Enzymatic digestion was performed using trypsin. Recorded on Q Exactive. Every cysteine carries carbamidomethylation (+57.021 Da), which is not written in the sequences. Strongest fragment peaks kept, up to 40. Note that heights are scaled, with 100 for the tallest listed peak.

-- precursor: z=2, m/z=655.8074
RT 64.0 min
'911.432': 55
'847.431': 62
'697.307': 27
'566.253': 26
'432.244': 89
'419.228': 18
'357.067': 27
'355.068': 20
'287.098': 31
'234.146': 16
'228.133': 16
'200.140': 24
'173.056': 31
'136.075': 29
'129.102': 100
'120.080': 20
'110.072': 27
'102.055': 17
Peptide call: GDNITLMM(+15.99)NTGK 0.80 / GDNITLM(+15.99)MNTGK 0.15
These differ only in where the modification sits.
Fragment assignments for the leading candidate:
'911.432': 55 = y8
'847.431': 62 = y8-CH4SO
'697.307': 27 = y6
'566.253': 26 = y5
'432.244': 89 = unassigned
'419.228': 18 = y4
'357.067': 27 = unassigned
'355.068': 20 = unassigned
'287.098': 31 = b3
'234.146': 16 = unassigned
'228.133': 16 = unassigned
'200.140': 24 = unassigned
'173.056': 31 = b2
'136.075': 29 = unassigned
'129.102': 100 = y1-H2O
'120.080': 20 = unassigned
'110.072': 27 = unassigned
'102.055': 17 = unassigned